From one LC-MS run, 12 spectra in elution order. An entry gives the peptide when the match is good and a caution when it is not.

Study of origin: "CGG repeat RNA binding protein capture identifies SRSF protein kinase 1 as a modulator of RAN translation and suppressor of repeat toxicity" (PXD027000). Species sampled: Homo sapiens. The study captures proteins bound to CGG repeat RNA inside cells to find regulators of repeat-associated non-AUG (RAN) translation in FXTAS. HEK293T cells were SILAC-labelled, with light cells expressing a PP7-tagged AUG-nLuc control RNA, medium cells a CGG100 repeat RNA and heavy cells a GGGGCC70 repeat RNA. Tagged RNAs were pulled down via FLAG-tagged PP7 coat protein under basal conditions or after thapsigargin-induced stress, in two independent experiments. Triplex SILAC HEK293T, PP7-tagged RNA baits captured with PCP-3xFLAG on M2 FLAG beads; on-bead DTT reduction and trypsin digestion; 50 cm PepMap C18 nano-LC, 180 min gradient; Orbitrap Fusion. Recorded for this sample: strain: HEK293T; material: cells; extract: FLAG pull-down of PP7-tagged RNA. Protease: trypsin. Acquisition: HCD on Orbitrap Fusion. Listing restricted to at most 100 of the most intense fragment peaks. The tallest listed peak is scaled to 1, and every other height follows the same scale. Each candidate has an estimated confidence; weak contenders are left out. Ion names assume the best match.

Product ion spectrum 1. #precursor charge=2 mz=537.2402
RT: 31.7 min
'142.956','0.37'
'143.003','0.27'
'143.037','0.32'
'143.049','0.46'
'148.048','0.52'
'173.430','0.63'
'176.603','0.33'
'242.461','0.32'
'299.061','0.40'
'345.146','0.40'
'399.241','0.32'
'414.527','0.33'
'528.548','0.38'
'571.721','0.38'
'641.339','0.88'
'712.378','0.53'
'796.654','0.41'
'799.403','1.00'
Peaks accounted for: y6 (641.339), y7 (712.378), y8 (799.403)
Best match: NC(cam)SASTSQGR(+6)
Est. probability: 0.80
Alternative assignments: anything else (0.20)
Neutral mass: 1072.466 Da

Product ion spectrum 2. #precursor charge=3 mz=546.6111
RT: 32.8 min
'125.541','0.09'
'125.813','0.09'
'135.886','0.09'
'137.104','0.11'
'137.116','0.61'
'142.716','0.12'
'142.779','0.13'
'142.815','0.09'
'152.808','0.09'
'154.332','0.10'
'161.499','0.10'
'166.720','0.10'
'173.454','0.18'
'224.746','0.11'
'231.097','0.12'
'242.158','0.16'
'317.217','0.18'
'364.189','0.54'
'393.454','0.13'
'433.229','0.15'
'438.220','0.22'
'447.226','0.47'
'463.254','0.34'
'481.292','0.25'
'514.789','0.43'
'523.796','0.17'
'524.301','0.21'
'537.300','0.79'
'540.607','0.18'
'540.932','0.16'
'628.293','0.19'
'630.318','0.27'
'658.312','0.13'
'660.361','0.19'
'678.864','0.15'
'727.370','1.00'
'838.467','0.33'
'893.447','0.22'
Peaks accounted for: y2 (242.158), y6 (630.318), y7 (727.370), y7(2+) (364.189), y1-18 (137.116), b5-18 (628.293), b7-18 (893.447), b7-18(2+) (447.226), parent-18(3+) (540.607), parent-17(3+) (540.932)
Best match: EK(+8)EHNK(+8)EPDSSVSK(+8)
Est. probability: 0.60
Alternative assignments: anything else (0.40)
Neutral mass: 1636.811 Da

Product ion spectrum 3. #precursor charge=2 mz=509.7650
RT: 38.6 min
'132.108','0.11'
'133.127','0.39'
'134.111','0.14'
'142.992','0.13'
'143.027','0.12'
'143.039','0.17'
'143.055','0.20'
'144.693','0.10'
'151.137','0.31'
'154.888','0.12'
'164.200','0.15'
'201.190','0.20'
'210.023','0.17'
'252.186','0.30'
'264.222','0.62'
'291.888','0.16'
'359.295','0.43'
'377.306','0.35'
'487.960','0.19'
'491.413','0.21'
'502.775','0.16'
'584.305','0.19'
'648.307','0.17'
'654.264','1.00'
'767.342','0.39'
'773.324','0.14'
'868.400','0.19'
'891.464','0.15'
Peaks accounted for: y1 (151.137), y2 (252.186), b5 (654.264), b6 (767.342), b7 (868.400), y1-18 (133.127), y1-17 (134.111)
Best match: SR(+6)EC(cam)DITK(+4)
Est. probability: 0.60
Alternative assignments: anything else (0.40)
Neutral mass: 1017.515 Da

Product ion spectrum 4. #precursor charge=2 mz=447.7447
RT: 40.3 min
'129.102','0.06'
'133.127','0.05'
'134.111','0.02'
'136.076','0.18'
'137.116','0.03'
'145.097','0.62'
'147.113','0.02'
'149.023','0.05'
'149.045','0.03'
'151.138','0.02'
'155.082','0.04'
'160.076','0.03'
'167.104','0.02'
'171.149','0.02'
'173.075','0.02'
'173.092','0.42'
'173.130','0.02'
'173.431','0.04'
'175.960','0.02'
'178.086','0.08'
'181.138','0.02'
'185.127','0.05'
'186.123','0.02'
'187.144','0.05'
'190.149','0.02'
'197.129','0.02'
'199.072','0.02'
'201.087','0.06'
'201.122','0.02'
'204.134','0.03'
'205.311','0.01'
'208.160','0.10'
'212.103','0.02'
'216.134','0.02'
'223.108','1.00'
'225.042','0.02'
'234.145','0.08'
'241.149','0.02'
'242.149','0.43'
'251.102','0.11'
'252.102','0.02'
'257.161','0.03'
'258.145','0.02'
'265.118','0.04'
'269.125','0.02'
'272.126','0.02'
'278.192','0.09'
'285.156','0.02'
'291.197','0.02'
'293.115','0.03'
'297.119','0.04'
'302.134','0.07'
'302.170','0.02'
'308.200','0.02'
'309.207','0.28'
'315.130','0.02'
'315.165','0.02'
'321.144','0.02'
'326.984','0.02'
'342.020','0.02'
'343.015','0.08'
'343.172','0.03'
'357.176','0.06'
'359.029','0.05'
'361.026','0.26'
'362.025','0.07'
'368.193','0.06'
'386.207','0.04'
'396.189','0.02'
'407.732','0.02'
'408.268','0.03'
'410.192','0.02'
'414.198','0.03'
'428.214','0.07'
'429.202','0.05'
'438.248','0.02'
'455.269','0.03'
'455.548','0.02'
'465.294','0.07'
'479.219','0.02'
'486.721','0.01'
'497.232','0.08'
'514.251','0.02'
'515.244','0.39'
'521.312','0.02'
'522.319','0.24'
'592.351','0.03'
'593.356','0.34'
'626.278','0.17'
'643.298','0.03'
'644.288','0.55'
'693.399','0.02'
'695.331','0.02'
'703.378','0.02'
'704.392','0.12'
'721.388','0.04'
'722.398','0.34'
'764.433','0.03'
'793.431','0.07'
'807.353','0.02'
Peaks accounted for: y1 (151.138), y2 (208.160), y3 (309.207), y5 (465.294), y6 (522.319), y7 (593.356), y8 (722.398), y9 (793.431), b2 (173.092), b3 (302.134), y1-18 (133.127), y1-17 (134.111), y2-18 (190.149), y3-18 (291.197), y8-18 (704.392), b2-18 (155.082), a2 (145.097), int. GVT (258.145), int. AEA (272.126), int. AGGV (285.156), int. EAGG (315.130), int. GGVT (315.165)
Best match: TAEAGGVTGK(+4)
Est. probability: 0.99
Alternative assignments: none found
Modified residues: a SILAC label on K10; Protein match: Poly [ADP-ribose] polymerase 1 (PARP1, P09874); Location: 88-97; Neutral mass: 893.475 Da

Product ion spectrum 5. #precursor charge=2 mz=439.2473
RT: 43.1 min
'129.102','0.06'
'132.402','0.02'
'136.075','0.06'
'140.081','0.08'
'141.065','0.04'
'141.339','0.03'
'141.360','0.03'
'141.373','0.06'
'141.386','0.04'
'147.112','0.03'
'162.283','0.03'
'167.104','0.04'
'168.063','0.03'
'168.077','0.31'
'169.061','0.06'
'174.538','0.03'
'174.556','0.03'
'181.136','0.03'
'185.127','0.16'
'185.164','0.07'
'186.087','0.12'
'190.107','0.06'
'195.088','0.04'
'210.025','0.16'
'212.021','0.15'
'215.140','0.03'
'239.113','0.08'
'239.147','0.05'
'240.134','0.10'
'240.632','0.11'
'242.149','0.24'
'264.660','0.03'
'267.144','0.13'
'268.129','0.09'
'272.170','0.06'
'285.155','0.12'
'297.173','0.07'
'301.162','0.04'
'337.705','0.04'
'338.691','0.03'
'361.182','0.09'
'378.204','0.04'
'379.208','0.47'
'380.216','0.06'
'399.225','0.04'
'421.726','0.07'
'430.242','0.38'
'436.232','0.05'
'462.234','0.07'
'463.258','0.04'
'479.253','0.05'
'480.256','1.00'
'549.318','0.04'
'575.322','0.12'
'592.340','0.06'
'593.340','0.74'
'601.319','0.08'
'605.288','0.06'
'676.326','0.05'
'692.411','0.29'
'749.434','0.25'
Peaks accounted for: y1 (185.127), y2 (242.149), y3 (379.208), y4 (480.256), y4(2+) (240.632), y5 (593.340), y5(2+) (297.173), y6 (692.411), y7 (749.434), b2 (186.087), b3 (285.155), y6-18(2+) (337.705), b2-18 (168.077), b2-17 (169.061), b3-18 (267.144), b3-17 (268.129), parent-18(2+) (430.242), int. HG (195.088), int. LT (215.140), int. TH (239.113)
Best match: QGVLTHGR(+10)
Est. probability: 0.99
Alternative assignments: none found
Modified residues: a heavy SILAC label on R8; Protein match: Small ribosomal subunit protein eS6 (RPS6, P62753); Location: 65-72; Neutral mass: 876.480 Da

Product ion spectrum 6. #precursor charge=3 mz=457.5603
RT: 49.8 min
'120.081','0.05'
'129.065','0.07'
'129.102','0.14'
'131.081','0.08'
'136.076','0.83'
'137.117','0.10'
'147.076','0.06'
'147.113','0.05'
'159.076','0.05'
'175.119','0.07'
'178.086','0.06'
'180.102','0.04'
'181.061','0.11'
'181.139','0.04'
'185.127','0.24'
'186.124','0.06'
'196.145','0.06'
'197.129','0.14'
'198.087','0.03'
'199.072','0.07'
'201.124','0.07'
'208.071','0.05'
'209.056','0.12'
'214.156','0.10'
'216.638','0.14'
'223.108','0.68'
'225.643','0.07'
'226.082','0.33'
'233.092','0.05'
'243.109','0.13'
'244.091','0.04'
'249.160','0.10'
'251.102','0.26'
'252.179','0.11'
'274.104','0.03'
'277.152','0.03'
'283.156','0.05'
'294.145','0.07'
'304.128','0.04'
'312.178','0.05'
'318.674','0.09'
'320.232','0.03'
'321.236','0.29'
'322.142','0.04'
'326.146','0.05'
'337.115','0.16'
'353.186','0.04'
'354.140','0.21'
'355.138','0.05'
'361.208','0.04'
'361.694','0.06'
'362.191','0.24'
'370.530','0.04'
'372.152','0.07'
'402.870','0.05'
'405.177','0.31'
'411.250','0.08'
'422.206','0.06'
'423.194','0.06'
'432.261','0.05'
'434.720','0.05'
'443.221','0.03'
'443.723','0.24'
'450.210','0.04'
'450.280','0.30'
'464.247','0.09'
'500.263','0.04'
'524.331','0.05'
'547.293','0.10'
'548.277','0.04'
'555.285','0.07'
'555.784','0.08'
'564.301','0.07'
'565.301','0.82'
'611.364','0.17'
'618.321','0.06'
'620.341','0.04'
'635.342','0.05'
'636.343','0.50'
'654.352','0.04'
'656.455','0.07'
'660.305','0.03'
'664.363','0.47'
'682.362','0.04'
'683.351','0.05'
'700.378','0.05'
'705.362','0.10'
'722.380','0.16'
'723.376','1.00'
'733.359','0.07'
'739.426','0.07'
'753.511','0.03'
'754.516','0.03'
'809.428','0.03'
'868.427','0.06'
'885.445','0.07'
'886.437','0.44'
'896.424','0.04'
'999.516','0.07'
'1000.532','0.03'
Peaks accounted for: y1 (185.127), y2 (321.236), y3 (450.280), y3(2+) (225.643), y4 (565.301), y4(2+) (283.156), y5 (636.343), y5(2+) (318.674), y6 (723.376), y6(2+) (362.191), y7 (886.437), y7(2+) (443.723), y8 (999.516), y8(2+) (500.263), y9(2+) (564.301), b2 (244.091), b3 (372.152), y3-18 (432.261), y3-18(2+) (216.638), y4-18 (547.293), y4-17 (548.277), y6-18 (705.362), y6-18(2+) (353.186), y7-18 (868.427), y7-18(2+) (434.720), y9-18(2+) (555.285), y9-17(2+) (555.784), b2-18 (226.082), b3-18 (354.140), int. SA-28 (131.081), int. SA (159.076), int. YS-28 (223.108), int. YS-18 (233.092), int. NQ (243.109), int. IY-28 (249.160), int. YS (251.102), int. SAD (274.104), int. IY (277.152), int. YSA-18 (304.128), int. YSA (322.142), imm. Y (136.076)
Best match: ENQIYSADEK(+8)R(+10)
Est. probability: 0.99
Alternative assignments: none found
Modified residues: a heavy SILAC label on K10 and a heavy SILAC label on R11; Neutral mass: 1369.659 Da

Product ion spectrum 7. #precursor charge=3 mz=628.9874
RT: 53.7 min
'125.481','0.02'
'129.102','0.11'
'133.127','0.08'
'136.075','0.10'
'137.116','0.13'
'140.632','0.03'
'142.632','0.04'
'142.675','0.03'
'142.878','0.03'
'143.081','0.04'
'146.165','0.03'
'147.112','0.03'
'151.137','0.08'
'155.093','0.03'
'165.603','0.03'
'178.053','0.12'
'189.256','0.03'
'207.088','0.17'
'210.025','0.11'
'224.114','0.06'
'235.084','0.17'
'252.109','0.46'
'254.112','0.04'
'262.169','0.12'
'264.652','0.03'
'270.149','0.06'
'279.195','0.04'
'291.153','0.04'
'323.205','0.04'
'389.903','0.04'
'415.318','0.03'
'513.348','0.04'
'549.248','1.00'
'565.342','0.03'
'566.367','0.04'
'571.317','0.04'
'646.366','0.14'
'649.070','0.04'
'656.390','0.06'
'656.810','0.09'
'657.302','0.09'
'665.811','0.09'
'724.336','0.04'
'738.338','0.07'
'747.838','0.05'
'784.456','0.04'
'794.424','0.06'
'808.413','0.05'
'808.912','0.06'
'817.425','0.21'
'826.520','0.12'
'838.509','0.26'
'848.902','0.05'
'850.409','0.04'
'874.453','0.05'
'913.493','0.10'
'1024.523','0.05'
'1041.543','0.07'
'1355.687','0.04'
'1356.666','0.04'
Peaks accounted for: y1 (151.137), y2 (279.195), y5 (656.390), y6 (784.456), y7 (913.493), y8 (1041.543), y14(2+) (817.425), y15(2+) (874.453), b2 (252.109), b12(2+) (665.811), y1-18 (133.127), y2-17 (262.169), y8-17 (1024.523), y14-18(2+) (808.413), y14-17(2+) (808.912), b2-17 (235.084), b12-18(2+) (656.810), b12-17(2+) (657.302), b13-18(2+) (738.338), a2 (224.114), imm. Y (136.075)
Best match: HNPTVTGHQEQTYLQK(+4)
Est. probability: 0.99
Alternative assignments: none found
Modified residues: a SILAC label on K16; Protein match: La-related protein 4 (LARP4, Q71RC2); Location: 413-428; Neutral mass: 1883.940 Da

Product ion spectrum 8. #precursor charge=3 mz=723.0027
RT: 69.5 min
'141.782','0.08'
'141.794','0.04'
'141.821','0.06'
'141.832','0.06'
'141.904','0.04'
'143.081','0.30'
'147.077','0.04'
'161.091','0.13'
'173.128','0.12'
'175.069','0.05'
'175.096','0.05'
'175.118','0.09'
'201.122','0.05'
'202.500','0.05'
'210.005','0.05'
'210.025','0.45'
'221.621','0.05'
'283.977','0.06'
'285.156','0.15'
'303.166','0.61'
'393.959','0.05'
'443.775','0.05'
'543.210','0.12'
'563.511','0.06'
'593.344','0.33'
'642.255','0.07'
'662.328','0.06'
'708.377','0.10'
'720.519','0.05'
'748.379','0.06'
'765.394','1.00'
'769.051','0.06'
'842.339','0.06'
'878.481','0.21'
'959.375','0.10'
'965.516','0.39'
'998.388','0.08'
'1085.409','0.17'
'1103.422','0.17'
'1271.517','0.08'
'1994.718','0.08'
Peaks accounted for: y5 (593.344), y6 (708.377), y7 (765.394), y8 (878.481), y9 (965.516), b2 (175.069), b7 (642.255), b10 (959.375), b12 (1103.422), y7-17 (748.379), b11-18 (998.388), b12-18 (1085.409), b12-18(2+) (543.210), b14-18 (1271.517), a2 (147.077), int. SL-28 (173.128), int. SL (201.122)
Best match: SSGGSEHSTEGSVSLGDGQLNR(+6)
Est. probability: 0.90
Alternative assignments: none found
Modified residues: a heavy SILAC label on R22; Protein match: La-related protein 4 (LARP4, Q71RC2); Location: 381-402; Neutral mass: 2165.986 Da

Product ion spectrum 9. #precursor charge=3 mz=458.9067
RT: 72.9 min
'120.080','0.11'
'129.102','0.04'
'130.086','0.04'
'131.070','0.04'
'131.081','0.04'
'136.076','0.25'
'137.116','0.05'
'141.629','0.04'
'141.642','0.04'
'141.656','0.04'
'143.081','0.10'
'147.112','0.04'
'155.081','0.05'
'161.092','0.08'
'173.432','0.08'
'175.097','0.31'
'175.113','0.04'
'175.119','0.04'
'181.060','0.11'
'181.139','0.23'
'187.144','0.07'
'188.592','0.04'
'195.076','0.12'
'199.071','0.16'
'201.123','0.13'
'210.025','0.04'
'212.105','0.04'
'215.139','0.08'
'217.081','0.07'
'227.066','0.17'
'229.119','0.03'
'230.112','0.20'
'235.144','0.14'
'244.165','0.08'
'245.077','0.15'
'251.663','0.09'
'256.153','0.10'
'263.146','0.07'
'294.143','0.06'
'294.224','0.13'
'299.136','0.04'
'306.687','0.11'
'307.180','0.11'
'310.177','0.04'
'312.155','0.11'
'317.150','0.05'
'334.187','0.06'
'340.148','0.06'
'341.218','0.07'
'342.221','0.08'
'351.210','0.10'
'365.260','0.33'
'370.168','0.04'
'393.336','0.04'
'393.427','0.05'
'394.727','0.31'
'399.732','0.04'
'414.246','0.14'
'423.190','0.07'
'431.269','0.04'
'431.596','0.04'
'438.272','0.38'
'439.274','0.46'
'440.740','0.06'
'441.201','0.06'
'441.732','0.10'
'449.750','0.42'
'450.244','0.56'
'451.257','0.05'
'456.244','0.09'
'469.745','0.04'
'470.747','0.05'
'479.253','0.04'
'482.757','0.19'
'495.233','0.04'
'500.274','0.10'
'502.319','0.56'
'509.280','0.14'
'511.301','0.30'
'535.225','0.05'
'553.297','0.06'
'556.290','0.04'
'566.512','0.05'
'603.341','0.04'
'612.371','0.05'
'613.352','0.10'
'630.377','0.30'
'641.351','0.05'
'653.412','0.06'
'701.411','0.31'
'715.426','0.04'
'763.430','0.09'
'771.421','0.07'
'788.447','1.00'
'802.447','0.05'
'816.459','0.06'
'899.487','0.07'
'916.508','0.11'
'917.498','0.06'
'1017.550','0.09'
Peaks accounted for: y1 (181.139), y2 (294.224), y3 (365.260), y4 (502.319), y4(2+) (251.663), y5 (630.377), y6 (701.411), y6(2+) (351.210), y7 (788.447), y7(2+) (394.727), y8 (916.508), y9 (1017.550), y9(2+) (509.280), b2 (245.077), y5-17 (613.352), y5-17(2+) (307.180), y7-17 (771.421), y8-17 (899.487), y8-18(2+) (449.750), y8-17(2+) (450.244), y9-18(2+) (500.274), b2-18 (227.066), b3-18 (340.148), b4-18 (441.201), a2 (217.081), int. IT-28 (187.144), int. DI-28 (201.123), int. TQ-18 (212.105), int. IT (215.139), int. DI (229.119), int. TQ (230.112)
Best match: EDITQSAQHALR(+6)
Est. probability: 0.99
Alternative assignments: none found
Modified residues: a heavy SILAC label on R12; Protein match: Interleukin enhancer-binding factor 3 (ILF3, Q12906); Location: 312-323; Neutral mass: 1373.698 Da

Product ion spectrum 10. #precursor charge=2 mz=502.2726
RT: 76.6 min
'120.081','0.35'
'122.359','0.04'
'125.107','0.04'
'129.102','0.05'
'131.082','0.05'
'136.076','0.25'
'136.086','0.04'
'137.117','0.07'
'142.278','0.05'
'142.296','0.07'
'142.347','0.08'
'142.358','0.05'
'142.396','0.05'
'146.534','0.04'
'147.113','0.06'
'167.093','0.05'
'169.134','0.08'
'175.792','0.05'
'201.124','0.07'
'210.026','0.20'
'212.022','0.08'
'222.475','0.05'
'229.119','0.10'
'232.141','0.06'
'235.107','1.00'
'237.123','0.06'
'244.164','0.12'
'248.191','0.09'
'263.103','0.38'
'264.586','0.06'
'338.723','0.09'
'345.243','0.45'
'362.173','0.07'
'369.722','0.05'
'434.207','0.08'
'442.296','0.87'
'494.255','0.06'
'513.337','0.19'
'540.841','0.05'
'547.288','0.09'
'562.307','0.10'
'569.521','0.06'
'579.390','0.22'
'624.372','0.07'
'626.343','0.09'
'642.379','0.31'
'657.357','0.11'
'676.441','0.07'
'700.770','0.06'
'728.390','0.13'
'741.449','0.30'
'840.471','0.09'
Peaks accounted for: y2 (248.191), y3 (345.243), y4 (442.296), y5 (513.337), y6 (642.379), y7 (741.449), b2 (263.103), b3 (362.173), y6-18 (624.372), a2 (235.107), int. VE-28 (201.124), int. VE (229.119), imm. F (120.081)
Best match: DFVEAPPPK(+4)
Est. probability: 0.99
Alternative assignments: none found
Modified residues: a SILAC label on K9; Protein match: La-related protein 1 (LARP1, Q6PKG0); Location: 115-123; Neutral mass: 1002.531 Da

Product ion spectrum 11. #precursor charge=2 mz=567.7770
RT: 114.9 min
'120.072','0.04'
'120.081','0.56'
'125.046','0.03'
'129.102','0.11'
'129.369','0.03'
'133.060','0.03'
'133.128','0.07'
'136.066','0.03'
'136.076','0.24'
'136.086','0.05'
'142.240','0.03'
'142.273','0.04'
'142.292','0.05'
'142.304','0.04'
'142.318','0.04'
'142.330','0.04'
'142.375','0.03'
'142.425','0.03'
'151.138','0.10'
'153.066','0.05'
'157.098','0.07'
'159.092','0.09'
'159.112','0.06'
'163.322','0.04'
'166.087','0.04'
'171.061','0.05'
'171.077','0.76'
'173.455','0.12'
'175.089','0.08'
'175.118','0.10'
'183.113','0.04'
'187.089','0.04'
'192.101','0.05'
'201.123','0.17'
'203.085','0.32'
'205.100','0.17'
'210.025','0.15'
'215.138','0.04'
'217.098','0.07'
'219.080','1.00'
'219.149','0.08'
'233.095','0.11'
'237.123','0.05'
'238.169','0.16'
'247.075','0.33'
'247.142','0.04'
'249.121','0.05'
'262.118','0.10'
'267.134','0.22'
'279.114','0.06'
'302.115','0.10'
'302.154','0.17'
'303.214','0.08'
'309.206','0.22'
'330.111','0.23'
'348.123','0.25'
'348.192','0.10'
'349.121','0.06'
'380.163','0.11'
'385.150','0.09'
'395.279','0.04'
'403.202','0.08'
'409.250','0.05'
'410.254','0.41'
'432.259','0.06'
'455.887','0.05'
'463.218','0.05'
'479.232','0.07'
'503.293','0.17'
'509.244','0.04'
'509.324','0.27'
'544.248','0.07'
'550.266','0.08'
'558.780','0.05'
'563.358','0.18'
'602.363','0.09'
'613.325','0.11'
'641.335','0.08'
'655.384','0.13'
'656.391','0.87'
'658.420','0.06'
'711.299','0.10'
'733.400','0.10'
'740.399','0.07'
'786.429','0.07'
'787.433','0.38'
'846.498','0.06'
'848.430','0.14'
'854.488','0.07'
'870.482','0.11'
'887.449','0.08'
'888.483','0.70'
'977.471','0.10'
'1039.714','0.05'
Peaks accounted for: y1 (151.138), y2 (238.169), y3 (309.206), y4 (410.254), y5 (509.324), y6 (656.391), y7 (787.433), y8 (888.483), b2 (247.075), b3 (348.123), y1-18 (133.128), b3-18 (330.111), a2 (219.080), int. VT-18 (183.113), int. VT (201.123), int. MT-28 (205.100), int. FV-28 (219.149), int. MT (233.095), int. FV (247.142), int. MF (279.114), int. FVT (348.192), int. TMF (380.163), int. TMFV (479.232), imm. F (120.081)
Best match: DMTMFVTASK(+4)
Est. probability: 0.99
Alternative assignments: none found
Modified residues: a SILAC label on K10; Protein match: Eukaryotic translation initiation factor 3 subunit I (EIF3I, Q13347); Location: 199-208; Neutral mass: 1133.539 Da

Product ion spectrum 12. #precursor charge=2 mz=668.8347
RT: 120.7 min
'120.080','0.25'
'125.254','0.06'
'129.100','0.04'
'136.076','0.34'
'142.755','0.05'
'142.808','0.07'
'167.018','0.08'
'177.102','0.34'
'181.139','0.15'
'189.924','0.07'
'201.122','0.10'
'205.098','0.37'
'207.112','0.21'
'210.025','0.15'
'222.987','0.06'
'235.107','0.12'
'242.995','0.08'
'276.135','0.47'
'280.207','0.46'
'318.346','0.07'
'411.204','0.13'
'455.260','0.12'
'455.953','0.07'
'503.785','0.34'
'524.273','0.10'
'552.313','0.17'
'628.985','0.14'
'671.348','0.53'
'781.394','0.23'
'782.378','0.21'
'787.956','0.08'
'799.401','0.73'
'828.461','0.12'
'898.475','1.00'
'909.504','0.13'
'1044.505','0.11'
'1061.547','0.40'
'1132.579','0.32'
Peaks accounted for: y1 (181.139), y2 (280.207), y4 (524.273), y5 (671.348), y6 (799.401), y7 (898.475), y8 (1061.547), y9 (1132.579), b2 (205.098), b3 (276.135), y6-18 (781.394), y6-17 (782.378), y8-17 (1044.505), a2 (177.102), int. AY-28 (207.112), int. AY (235.107), imm. F (120.080), imm. Y (136.076)
Best match: GFAYVQFEDVR(+6)
Est. probability: 0.99
Alternative assignments: none found
Modified residues: a heavy SILAC label on R11; Neutral mass: 1335.655 Da